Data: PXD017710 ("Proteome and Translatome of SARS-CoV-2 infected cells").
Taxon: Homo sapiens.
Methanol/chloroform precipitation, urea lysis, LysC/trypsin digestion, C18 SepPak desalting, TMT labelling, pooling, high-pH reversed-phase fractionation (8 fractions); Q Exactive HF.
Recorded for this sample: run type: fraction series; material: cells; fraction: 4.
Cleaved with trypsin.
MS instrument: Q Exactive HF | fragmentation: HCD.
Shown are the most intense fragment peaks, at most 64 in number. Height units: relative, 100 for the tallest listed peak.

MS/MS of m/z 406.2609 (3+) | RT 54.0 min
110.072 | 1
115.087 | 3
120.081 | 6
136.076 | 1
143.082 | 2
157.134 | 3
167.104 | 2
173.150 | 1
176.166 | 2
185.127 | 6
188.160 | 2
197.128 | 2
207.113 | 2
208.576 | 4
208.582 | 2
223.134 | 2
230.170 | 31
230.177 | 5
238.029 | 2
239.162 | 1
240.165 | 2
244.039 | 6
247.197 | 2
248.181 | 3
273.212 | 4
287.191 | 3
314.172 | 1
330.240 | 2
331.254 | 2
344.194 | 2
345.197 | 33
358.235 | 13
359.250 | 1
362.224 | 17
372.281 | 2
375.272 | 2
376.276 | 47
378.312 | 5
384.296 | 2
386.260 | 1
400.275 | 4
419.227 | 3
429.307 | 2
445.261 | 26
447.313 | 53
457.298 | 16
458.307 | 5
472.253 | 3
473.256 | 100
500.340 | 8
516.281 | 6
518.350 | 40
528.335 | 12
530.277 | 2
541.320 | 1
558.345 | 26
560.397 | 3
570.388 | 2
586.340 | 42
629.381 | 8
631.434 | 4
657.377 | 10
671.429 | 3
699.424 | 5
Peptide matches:
1. (+229.16)-DQLLAAK(+229.16) (prob. 99%)
Modifications: a TMT 6/10/11-plex tag on the N-terminus and a TMT 6/10/11-plex tag on K7
Calculated mass: 1215.7593 Da
Error: +1.3 ppm
Share of listed intensity explained: 71%
Cleavages seen: 6 of 6
Source protein: Spectrin alpha chain, non-erythrocytic 1 (SPTAN1, Q13813)
Location: 2041-2047
Precursor neutral mass: 1215.761 Da
Ions assigned:
115.087	int(AA-CO)
143.082	int(AA)
157.134	int(LA-CO)
185.127	int(LA)
230.170	cleaved tag
345.197	b1
359.250	y1-NH3
376.276	y1
445.261	a2
447.313	y2
473.256	b2
500.340	y3-H2O
518.350	y3
558.345	a3
586.340	b3
631.434	y4
671.429	a4
699.424	b4